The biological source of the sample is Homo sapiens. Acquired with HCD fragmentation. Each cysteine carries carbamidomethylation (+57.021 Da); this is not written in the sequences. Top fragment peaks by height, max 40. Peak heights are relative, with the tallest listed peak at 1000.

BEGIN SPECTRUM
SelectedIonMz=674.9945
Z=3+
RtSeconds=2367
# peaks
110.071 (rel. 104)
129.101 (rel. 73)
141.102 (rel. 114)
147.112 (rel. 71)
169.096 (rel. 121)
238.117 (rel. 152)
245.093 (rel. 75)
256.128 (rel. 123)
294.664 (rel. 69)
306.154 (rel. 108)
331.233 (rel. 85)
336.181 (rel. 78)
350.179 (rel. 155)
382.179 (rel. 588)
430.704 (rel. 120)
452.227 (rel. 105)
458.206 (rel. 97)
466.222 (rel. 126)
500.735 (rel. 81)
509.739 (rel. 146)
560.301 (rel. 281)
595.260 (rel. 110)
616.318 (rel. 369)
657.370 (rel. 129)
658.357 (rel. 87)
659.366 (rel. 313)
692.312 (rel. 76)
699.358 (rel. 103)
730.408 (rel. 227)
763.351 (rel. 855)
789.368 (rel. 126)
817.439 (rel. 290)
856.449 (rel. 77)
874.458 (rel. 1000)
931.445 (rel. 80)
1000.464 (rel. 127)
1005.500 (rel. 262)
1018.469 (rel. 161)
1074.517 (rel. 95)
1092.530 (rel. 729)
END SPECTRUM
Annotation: y(1) (147.112); y(3) (331.233); y(5) (560.301); y(6) (659.366); y(7) (730.408); y(8) (817.439); y(9) (874.458); y(10) (1005.500); y(11) (1092.530); b(2) (169.096); b(3) (306.154); b(6) (616.318); b(7) (763.351); b(7) 2+ (382.179); b(8) 2+ (430.704); b(9) (931.445); b(9) 2+ (466.222); b(10) (1018.469); b(10) 2+ (509.739); b(16) 2+ (789.368); y(1)-H2O (129.101); y(9)-H2O (856.449); y(11)-H2O (1074.517); b(7)-CH4SO (699.358); b(10)-H2O (1000.464); b(10)-H2O 2+ (500.735); b(12)-NH3 2+ (595.260); a(2) (141.102); PAS-H2O internal (238.117); M(+15.99)P internal (245.093); PAS internal (256.128); PNVM(+15.99) internal (458.206); PHPNVM(+15.99) internal (692.312); imm. H (110.071)
Top candidate: APHPNVM(+15.99)PASMGSAVNDALK [confident, 99%]
Modified residues: oxidation on M7
Error: -2.3 ppm
Share of listed intensity explained: 92%
Protein: Homeobox protein Meis2 (MEIS2, O14770)
Species: Homo sapiens
Residues the ladder does not order: A1-P2, P4-V6, A18-L19